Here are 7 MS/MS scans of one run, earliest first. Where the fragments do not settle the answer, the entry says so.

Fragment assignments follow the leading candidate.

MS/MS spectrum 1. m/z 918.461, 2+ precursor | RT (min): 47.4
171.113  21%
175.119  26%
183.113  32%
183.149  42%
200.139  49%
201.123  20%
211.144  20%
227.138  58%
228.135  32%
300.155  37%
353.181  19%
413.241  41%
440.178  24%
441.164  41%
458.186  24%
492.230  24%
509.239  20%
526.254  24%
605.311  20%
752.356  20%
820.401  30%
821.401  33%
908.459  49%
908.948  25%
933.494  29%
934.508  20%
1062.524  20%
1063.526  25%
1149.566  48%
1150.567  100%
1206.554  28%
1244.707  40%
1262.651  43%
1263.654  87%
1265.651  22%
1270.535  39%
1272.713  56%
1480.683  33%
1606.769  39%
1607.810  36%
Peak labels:
  492.230 y(4)
  605.311 y(5) +L
  820.401 y(7) +SQ
  933.494 y(8) +L
  1062.524 y(9) +E
  1149.566 y(10) +S
  1262.651 y(11) +L
  228.135 b(2) +QV
  458.186 b(4) +DD
  440.178 b(4)-H2O
  441.164 b(4)-NH3
  200.139 a(2)
  908.459 prec-NH3^2+
  821.401 y(7) isotope
  1063.526 y(9) isotope
  1150.567 y(10) isotope
  1263.654 y(11) isotope
ID: QVDDILSELSQLSEEK selected as M+3 (0.99)
Mods: none
Precursor neutral mass: 1834.907 Da (M+3 peak)

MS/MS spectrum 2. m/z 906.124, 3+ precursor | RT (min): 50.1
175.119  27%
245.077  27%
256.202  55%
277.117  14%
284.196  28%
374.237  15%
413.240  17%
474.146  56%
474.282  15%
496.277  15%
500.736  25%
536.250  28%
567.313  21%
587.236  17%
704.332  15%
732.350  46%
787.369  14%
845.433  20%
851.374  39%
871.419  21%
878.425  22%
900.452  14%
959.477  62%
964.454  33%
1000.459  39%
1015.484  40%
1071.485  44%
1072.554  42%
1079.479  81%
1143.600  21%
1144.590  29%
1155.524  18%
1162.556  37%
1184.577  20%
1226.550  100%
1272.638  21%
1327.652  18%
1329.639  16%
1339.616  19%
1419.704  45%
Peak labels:
  374.237 y(3) +VQK
  732.350 y(6) +NDE
  845.433 y(7) +I
  959.477 y(8) +N
  1072.554 y(9) +L
  1143.600 y(10) +A
  1272.638 y(11) +E
  1419.704 y(12) +F
  284.196 b(2) +(+57.02)-II
  413.240 b(3) +E
  871.419 b(8)
  1000.459 b(9) +E
  1071.485 b(10) +A
  1184.577 b(11) +L
  496.277 b(4)-H2O
  567.313 b(5)-H2O
  256.202 a(2)
  900.452 prec-NH3^3+
  245.077 int. DE
  277.117 int. FE
ID: (+57.02)-IIETAGDNEALLFEALNINDEVQK (0.60)
Precursor neutral mass: 2715.350 Da

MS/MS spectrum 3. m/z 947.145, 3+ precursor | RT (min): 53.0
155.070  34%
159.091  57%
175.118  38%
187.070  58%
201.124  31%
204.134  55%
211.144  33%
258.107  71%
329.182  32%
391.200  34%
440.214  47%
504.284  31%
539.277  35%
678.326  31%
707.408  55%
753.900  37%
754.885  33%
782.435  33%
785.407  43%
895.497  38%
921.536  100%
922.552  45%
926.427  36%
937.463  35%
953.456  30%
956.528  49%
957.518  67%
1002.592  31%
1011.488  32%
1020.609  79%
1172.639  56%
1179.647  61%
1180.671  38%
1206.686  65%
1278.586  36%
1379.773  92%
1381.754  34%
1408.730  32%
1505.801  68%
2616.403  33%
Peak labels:
  204.134 y(2) +GK
  707.408 y(6)
  921.536 y(8) +TI
  1020.609 y(9) +V
  1206.686 y(10) +W
  187.070 b(2) +AD
  258.107 b(3) +A
  785.407 b(8)
  1002.592 y(9)-H2O
  440.214 b(5)-H2O
  539.277 b(6)-H2O
  329.182 int. TIN
  391.200 int. INY
  504.284 int. INYL
  159.091 W immonium
ID: ADAVTVLDGN(+0.98)QEGAYQWVTINYLLGK (0.45); else ADAVTVLDGNQEGAYQWVTINYLLGK selected as M+1 (0.25); else ADAVTVLDGNQ(+0.98)EGAYQWVTINYLLGK (0.10); else ADAVTVLDGNQEGAYQ(+0.98)WVTINYLLGK (0.10)
The 1 Da shift has two readings: isotope or deamidation.
Precursor neutral mass: 2838.413 Da

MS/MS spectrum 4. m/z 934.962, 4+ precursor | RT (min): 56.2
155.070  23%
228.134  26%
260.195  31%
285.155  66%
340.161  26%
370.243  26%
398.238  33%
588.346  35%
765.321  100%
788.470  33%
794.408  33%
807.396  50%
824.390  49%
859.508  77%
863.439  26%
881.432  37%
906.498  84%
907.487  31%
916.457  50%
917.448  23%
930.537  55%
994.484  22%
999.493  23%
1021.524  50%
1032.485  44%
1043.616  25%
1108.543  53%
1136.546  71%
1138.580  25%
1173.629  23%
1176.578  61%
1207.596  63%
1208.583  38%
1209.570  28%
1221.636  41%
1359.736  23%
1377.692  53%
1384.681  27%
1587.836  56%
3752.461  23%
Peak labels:
  260.195 y(2) +LK
  906.498 y(8)
  1021.524 y(9) +D
  1136.546 y(10) +D
  1207.596 y(11) +A
  1377.692 y(13) +GL
  1587.836 y(15) +PL
  794.408 y(15)^2+
  1176.578 y(22)^2+
  228.134 b(2) +IN
  285.155 b(3) +G
  398.238 b(4) +L
  994.484 b(11)
  1108.543 b(12) +N
  1221.636 b(13) +L
  1384.681 b(14) +Y
  916.457 y(17)-H2O^2+
  863.439 b(10)-NH3
  370.243 a(4)
  340.161 int. PGGQ
ID: INGLPGVGDGNNLYPGGQYFDPLGLADDPTTFAELK selected as M+1 (0.90)
Mods: none
Precursor neutral mass: 3735.819 Da (M+1 peak)

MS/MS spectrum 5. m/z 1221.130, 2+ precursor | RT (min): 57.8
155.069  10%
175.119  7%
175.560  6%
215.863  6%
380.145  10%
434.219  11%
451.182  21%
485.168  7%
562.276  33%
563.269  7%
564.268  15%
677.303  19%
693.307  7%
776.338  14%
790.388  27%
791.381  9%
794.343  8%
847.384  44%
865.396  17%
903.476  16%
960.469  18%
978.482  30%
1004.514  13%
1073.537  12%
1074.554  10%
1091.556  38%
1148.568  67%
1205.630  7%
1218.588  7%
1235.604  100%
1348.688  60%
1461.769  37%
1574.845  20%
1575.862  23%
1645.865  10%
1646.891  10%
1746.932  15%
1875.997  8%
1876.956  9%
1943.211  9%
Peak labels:
  175.119 y(1) +R
  434.219 y(3) +C(+57.02)V
  562.276 y(4) +Q
  677.303 y(5) +D
  790.388 y(6) +L
  903.476 y(7) +I
  1004.514 y(8) +T
  1148.568 y(10) +GS
  1235.604 y(11) +S
  1461.769 y(13) +LL
  1574.845 y(14) +I
  1645.865 y(15) +A
  1746.932 y(16) +T
  1875.997 y(17) +E
  380.145 b(3) +DTY
  451.182 b(4) +A
  564.268 b(5) +L
  693.307 b(6) +E
  794.343 b(7) +T
  865.396 b(8) +A
  978.482 b(9) +I
  1091.556 b(10) +L
  1348.688 b(13) +LSG
  1218.588 y(11)-NH3
  776.338 b(7)-H2O
  847.384 b(8)-H2O
  960.469 b(9)-H2O
  1073.537 b(10)-H2O
ID: DTYALETAILLSGSTILDQC(+57.02)VR selected as M+2 (0.99)
Mods: carbamidomethylation on C20
Precursor neutral mass: 2440.245 Da (M+2 peak)

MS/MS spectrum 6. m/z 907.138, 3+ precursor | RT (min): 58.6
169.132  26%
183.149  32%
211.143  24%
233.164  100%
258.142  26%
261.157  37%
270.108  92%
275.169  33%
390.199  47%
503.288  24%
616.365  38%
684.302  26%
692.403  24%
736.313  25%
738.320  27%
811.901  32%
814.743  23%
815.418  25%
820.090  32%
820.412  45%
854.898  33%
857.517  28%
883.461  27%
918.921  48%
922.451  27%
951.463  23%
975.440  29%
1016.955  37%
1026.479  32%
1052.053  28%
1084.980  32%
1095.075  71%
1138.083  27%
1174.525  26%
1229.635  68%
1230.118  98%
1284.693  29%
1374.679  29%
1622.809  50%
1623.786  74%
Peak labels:
  275.169 y(2) +QK
  390.199 y(3) +D
  503.288 y(4) +I
  616.365 y(5) +L
  857.517 y(7) +QL
  1284.693 y(11)
  1095.075 y(19)^2+
  1229.635 y(22)^2+ +PGD
  820.090 y(22)^3+
  261.157 b(2) +LF
  258.142 y(2)-NH3
  922.451 b(17)-H2O^2+
  233.164 a(2)
  270.108 int. PGD
ID: LFPGDPLEEVHEAAENLQLLIDQK selected as M+1 (0.90)
Mods: none
Precursor neutral mass: 2718.392 Da (M+1 peak)

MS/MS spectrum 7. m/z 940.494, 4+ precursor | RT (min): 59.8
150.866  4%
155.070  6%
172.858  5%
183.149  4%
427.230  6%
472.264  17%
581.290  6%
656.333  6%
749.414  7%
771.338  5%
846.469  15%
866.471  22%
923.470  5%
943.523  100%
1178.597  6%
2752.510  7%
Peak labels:
  749.414 y(7)
  846.469 y(8) +P
  943.523 y(9) +P
  472.264 y(9)^2+
  427.230 b(6)
  656.333 b(9) +TAG
  866.471 b(11) +PI
ID: AAGAGVTAGPIPEDFFQNTISSLQVAASLPPPGTFLSK selected as M+2 (0.55)
Precursor neutral mass: 3757.947 Da (M+2 peak)

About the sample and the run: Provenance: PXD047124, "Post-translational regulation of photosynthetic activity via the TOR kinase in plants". The material is from Nicotiana benthamiana. The sample: material: leaf; treatment: biotin labelling; extract: streptavidin enrichment of biotinylated proteins. Digestion of the proteins employed trypsin. Acquisition: HCD on Q Exactive.